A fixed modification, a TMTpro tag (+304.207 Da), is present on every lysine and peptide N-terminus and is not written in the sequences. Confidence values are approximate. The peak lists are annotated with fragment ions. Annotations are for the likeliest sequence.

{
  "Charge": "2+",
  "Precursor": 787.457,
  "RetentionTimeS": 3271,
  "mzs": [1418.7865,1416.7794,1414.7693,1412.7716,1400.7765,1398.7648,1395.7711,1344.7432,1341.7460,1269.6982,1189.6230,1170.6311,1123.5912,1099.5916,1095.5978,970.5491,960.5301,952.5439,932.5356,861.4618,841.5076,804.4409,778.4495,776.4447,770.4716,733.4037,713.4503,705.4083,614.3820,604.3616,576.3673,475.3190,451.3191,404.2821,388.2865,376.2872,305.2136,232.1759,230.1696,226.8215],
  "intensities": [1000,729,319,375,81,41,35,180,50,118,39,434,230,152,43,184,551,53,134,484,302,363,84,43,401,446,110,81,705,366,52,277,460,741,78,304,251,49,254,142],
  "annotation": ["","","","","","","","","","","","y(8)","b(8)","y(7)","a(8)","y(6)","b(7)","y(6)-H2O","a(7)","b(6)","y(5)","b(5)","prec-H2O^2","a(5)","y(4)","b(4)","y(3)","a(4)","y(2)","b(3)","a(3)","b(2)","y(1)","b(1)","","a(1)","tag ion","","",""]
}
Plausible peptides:
  VAEEAGVYK - confident
Modified residues: only the fixed ones
Calculated mass: 1572.9009 Da
Matched intensity: 67%
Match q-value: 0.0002
Precursor neutral mass: 1572.899 Da
Stretches of unproven order: none

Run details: Proteolytic enzyme: trypsin. The mass spectrometer was Orbitrap Fusion Lumos.